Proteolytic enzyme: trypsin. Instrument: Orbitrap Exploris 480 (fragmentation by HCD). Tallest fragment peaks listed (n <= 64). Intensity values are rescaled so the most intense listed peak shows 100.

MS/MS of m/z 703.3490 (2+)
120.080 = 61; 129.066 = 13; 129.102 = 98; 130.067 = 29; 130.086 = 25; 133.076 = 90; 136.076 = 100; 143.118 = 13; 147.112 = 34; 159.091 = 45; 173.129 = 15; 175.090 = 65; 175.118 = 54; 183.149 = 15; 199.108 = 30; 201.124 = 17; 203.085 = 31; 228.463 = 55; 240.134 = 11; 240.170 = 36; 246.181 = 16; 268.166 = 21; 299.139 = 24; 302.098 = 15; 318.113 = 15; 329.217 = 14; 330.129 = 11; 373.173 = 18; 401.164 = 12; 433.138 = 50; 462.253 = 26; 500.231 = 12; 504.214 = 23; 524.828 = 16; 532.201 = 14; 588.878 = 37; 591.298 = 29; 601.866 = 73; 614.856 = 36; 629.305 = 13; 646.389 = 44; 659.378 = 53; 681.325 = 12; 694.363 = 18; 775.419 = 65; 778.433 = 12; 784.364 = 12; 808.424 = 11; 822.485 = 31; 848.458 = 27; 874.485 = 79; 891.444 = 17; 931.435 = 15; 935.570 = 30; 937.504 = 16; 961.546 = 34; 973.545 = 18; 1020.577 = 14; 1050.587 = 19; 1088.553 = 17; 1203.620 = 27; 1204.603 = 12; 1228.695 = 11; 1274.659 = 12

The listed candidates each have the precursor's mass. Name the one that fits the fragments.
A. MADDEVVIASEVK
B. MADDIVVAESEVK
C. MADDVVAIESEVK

C, that is, MADDVVAIESEVK. Matches (b and y ions) = 10 for A, 10 for B and 13 for C.

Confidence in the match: 99%
Interpreted peaks:
129.102  y1-H2O
130.086  y1-NH3
147.112  y1
175.090  a2
203.085  b2
246.181  y2
302.098  internal ADD
318.113  b3
330.129  internal DDV
401.164  internal ADDV
433.138  b4
462.253  y4
504.214  a5
532.201  b5
591.298  y5
629.305  y12-NH3(2+)
775.419  y7
874.485  y8
973.545  y9
1203.620  y11
1274.659  y12